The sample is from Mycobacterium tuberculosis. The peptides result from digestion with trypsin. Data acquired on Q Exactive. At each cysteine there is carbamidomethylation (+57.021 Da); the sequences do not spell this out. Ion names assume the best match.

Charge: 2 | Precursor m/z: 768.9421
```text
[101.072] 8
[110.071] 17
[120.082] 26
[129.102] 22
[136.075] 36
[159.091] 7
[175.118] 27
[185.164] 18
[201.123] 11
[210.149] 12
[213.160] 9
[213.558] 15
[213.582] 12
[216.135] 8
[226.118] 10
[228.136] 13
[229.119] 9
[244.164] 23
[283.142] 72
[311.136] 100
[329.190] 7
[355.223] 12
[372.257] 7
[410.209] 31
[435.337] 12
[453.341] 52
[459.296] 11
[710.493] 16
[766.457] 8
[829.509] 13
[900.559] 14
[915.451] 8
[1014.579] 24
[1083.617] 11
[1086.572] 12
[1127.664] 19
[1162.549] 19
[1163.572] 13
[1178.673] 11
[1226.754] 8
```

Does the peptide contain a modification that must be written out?
The answer is no.

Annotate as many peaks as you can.
- immonium F, 120.082
- y1-H2O, 129.102
- immonium Y, 136.075
- VI-CO internal, 185.164
- TV internal, 201.123
- VI internal, 213.160
- SK internal, 216.135
- y2, 244.164
- a2, 283.142
- b2, 311.136
- y3, 372.257
- b3, 410.209
- y4, 459.296
- y8, 829.509
- y9, 900.559
- y10, 1014.579
- y11, 1127.664
- y12, 1226.754

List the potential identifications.
YFVINAGTVLSKPK [0.99]

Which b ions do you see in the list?
b2 and b3.

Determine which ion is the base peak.
mz=311.136; ion=b2; description=the first 2 residues (YF), charge 1+

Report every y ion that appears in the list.
y2, y3, y4, y8, y9, y10, y11 and y12.